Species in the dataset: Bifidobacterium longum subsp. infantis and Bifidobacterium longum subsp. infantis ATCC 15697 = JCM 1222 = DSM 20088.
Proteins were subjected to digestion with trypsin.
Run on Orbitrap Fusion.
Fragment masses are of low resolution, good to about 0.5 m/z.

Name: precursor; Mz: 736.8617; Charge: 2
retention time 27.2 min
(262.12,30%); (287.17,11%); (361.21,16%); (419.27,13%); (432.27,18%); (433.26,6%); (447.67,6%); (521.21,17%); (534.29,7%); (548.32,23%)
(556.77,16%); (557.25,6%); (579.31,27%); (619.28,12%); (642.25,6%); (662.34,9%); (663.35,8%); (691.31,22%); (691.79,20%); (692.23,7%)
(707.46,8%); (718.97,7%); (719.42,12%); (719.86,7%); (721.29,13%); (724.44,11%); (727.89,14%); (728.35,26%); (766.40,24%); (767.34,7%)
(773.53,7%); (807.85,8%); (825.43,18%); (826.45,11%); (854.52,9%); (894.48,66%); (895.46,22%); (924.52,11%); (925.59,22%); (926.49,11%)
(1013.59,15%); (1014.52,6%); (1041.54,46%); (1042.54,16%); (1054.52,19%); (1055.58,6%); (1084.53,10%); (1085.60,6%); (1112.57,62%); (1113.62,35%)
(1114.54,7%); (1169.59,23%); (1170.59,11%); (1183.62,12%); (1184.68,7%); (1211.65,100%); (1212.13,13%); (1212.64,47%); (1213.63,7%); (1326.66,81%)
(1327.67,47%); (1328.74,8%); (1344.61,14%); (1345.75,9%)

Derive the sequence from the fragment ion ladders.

Precursor neutral mass is 1471.709 Da (m/z 736.8617, charge state 2+).

The y ladder begins at 19.018 (water plus a proton) and is read from the C-terminus:
y2 262.12: +243.10 = a gap that fits D + K/Q, or E + N, or G + W, or R + S (order open)
y3 361.21: +99.09 = V
y4 432.27: +71.06 = A
y5 579.31: +147.04 = F
y6 707.46: +128.15 = K/Q
y7 854.52: +147.06 = F
y8 925.59: +71.07 = A
y9 1054.52: +128.93 = E
y10 1169.59: +115.07 = D
Last y ion to MH+: 303.13 = a gap that fits F + R, or M(+15.99) + R (order open)

b ladder, starting at 1.007 for a proton, read from the N-terminus:
b 419.27: +418.26 = a gap, left open
b 548.32: +129.05 = E
b 619.28: +70.96 = A
b 766.40: +147.12 = F
b 894.48: +128.08 = K/Q
b 1041.54: +147.06 = F
b 1112.57: +71.03 = A
b 1211.65: +99.08 = V
b 1326.66: +115.01 = D
From the end of the b ladder to the whole peptide (MH+, less water): 128.05 = K/Q

These singly charged ions give only part of the sequence: [gap 303.13]DEAF(K/Q)FAVD(K/Q).

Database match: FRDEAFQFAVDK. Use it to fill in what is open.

The gap of 303.13 is FR, calculated 303.170.
Peptide mass: 1471.710 Da (calculated).

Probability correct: 0.99
Peak labels: y2 262.12; b2-NH3 287.17; y3 361.21; b3 419.27; y4 432.27; y4 13C 433.26; b7^2 447.67; b4 548.32; b9^2 556.77; y5 579.31; b5 619.28; y6 707.46; precursor-H2O^2 727.89; b6 766.40; b6 13C 767.34; y7 854.52; b7 894.48; b7 13C 895.46; y8 925.59; y8 13C 926.49; b8 1041.54; b8 13C 1042.54; y9 1054.52; y9 13C 1055.58; a9 1084.53; b9 1112.57; b9 13C 1113.62; y10 1169.59; y10 13C 1170.59; a10 1183.62; b10 1211.65; b11 1326.66; b11 13C 1327.67